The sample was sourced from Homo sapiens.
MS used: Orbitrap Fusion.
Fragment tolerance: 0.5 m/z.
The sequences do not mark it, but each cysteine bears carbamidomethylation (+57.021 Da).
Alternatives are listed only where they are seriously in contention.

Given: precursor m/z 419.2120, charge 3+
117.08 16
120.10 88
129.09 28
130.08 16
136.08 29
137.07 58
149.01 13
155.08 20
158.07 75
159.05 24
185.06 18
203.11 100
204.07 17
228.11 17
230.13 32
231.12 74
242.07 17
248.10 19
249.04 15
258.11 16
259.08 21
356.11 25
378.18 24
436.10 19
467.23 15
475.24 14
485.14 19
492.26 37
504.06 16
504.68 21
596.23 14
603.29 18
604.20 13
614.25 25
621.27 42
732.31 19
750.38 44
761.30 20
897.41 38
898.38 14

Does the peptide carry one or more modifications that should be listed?
Yes (a heavy SILAC label on R9 and a heavy SILAC label on K10).

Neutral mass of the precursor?
The m/z less the proton mass (1.00728), all multiplied by 3, is 1254.614 Da.

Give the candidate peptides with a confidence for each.
1) MVQFEENGR(+10)K(+8) | 99%

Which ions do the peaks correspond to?
120.10 immonium F | 137.07 y1-H2O | 155.08 y1 | 203.11 a2 | 231.12 b2 | 378.18 y3 | 475.24 y4-NH3 | 492.26 y4 | 603.29 y5-H2O | 621.27 y5 | 732.31 y6-H2O | 750.38 y6 | 897.41 y7 | 898.38 y7 iso1